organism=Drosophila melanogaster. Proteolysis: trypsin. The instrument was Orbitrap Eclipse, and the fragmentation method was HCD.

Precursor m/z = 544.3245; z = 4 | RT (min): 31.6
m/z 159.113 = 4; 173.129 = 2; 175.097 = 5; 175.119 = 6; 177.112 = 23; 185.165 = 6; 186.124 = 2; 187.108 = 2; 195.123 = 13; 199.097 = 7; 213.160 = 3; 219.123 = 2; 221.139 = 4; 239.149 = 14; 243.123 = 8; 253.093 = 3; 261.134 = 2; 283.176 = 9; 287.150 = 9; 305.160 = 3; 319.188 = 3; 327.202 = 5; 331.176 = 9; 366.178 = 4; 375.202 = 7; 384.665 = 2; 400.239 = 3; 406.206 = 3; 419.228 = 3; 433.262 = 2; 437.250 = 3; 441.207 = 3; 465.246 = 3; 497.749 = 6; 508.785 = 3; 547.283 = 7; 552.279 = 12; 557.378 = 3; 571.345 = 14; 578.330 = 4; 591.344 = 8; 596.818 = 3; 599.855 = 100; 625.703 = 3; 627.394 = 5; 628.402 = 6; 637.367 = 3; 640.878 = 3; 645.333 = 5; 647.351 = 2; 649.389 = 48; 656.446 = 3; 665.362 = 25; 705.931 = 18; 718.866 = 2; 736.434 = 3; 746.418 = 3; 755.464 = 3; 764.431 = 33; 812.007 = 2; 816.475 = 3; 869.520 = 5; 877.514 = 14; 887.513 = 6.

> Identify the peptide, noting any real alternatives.
SVIHDIVLVGGSTRIPKVQR
Estimated confidence: 0.99

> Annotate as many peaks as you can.
175.119 y1, 627.394 y5, 571.345 y10(2+), 599.855 y11(2+), 400.239 y11(3+), 649.389 y12(2+), 433.262 y12(3+), 705.931 y13(2+), 755.464 y14(2+), 812.007 y15(2+), 869.520 y16(2+), 625.703 y17(3+), 187.108 b2, 437.250 b4, 552.279 b5, 665.362 b6, 764.431 b7, 877.514 b8, 591.344 y11-NH3(2+), 640.878 y12-NH3(2+), 647.351 b6-H2O, 746.418 b7-H2O, 159.113 a2, 637.367 a6, 736.434 a7, 185.165 int. VI-CO, 213.160 int. VI, 253.093 int. HD, 327.202 int. LVGG, 366.178 int. IHD, 465.246 int. VIHD